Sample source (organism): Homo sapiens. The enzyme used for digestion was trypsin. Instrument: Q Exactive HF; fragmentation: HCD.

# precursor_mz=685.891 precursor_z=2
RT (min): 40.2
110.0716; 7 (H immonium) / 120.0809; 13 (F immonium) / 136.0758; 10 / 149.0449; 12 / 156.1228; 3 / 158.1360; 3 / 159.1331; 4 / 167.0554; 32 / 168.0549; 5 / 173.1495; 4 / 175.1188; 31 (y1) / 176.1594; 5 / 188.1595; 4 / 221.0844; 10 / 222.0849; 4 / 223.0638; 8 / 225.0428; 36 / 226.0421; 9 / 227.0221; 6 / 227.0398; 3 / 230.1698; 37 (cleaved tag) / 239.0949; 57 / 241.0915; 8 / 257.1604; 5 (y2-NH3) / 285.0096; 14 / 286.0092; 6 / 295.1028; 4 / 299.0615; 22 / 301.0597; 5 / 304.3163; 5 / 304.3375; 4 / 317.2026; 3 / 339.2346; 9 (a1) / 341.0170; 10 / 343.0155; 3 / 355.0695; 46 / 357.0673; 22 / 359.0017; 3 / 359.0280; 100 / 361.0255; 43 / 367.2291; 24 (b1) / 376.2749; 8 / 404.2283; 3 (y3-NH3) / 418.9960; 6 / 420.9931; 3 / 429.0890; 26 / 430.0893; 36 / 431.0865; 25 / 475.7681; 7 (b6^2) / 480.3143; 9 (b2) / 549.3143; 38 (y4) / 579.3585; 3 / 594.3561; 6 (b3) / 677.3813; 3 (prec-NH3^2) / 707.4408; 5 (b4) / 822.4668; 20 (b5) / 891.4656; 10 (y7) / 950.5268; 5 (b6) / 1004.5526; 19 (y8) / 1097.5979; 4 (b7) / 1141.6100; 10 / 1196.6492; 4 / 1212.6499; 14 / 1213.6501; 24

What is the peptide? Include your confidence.
  [+229.1629]-HINIDQFVR 0.99

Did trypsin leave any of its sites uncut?
No missed sites.

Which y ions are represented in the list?
y1, y4, y7 and y8.

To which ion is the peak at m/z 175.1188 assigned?
m/z 175.1188 is assigned as y1, that is, the last residue (R), charge 1+.